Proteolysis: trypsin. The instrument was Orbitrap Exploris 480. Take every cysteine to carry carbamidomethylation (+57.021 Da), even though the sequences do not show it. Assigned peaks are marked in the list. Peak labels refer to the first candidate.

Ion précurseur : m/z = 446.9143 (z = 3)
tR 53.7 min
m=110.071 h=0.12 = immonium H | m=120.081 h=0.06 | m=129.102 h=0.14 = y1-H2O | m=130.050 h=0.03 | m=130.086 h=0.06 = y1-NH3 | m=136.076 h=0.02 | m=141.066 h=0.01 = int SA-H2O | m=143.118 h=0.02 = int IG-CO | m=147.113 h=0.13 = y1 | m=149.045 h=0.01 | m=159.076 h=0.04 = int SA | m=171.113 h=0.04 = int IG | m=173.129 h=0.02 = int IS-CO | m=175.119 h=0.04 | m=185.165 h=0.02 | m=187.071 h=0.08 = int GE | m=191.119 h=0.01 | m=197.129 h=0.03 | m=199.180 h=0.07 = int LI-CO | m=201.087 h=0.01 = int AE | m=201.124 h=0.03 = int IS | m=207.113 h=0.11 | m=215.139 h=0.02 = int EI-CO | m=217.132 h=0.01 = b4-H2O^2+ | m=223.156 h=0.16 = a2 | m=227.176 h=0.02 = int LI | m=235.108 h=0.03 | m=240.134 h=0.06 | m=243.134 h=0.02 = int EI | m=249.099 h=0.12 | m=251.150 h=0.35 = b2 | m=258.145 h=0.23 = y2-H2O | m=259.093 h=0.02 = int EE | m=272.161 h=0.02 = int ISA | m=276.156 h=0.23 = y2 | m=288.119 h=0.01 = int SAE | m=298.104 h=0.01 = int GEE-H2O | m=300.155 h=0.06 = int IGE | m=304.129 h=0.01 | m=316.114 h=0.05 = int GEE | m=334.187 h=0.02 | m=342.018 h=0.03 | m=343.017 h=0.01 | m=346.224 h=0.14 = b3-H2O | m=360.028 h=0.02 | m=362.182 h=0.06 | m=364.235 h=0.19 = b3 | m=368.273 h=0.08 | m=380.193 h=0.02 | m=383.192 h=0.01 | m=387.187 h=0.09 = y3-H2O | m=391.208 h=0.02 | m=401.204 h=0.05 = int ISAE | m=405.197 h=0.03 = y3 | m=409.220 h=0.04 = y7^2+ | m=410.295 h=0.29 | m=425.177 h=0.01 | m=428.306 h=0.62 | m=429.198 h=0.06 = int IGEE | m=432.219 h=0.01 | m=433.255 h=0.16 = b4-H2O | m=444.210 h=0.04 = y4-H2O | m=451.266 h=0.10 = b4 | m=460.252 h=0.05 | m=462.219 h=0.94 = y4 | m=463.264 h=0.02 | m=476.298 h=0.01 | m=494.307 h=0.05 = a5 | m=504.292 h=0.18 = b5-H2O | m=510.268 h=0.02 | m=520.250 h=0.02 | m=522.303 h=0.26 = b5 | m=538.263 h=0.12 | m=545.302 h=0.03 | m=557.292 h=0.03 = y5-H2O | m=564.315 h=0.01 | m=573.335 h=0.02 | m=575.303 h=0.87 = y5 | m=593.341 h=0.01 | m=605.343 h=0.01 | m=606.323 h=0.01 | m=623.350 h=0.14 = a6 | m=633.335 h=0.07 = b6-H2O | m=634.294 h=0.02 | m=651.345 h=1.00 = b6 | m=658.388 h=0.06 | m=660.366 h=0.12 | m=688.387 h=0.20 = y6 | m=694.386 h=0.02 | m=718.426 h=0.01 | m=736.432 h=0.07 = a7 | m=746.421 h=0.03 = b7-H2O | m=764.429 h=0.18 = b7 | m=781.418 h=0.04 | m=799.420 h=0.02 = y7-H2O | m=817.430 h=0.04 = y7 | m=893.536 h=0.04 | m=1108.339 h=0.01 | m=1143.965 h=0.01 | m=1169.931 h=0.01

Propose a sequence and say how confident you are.
HLISAEIIGEEK
ID confidence: very high, 99%

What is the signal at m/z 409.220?
m/z 409.220 is identified as y7^2+, representing the last 7 residues (EIIGEEK), charge 2+.

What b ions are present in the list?
b2, b3, b4, b5, b6 and b7.

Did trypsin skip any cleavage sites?
Missed cleavages: none.